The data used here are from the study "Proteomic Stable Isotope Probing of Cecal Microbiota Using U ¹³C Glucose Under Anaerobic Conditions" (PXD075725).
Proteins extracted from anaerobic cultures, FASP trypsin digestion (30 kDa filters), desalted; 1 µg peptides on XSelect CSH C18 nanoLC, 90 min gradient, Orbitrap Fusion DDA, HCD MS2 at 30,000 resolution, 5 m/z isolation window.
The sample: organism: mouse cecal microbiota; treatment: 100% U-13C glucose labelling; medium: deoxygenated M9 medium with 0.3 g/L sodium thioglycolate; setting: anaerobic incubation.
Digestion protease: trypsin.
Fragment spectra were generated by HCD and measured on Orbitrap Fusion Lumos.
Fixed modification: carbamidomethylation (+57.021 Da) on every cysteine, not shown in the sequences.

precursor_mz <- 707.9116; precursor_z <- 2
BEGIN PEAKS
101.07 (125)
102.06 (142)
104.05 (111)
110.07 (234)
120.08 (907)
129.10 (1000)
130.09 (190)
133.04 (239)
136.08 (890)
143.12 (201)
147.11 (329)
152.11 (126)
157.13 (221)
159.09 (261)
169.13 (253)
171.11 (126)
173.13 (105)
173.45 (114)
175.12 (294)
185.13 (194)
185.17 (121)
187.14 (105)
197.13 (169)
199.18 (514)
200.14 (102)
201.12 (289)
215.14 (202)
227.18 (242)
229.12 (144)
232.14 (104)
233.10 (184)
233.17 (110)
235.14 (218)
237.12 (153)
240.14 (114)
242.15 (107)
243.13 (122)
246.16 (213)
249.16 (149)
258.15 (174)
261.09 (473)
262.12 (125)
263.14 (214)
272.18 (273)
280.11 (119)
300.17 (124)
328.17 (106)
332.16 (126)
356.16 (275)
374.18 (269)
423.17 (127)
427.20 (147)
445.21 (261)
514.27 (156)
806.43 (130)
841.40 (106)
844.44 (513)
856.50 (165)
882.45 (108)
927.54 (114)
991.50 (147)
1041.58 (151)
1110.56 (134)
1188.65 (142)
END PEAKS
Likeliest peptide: LIFNANQALLAAR - 0.90
Mods: none
Monoisotopic mass: 1413.8092 Da
Precursor mass error: -0.4 ppm
Explained intensity: 21%
Bond coverage: 6 of 12
Measured neutral mass: 1413.809 Da
Interpreted peaks: 101.07 is immonium Q, 120.08 is immonium F, 175.12 is y1, 199.18 is a2, 227.18 is b2, 246.16 is y2, 300.17 is y3-17, 856.50 is y8, 927.54 is y9, 1041.58 is y10, 1188.65 is y11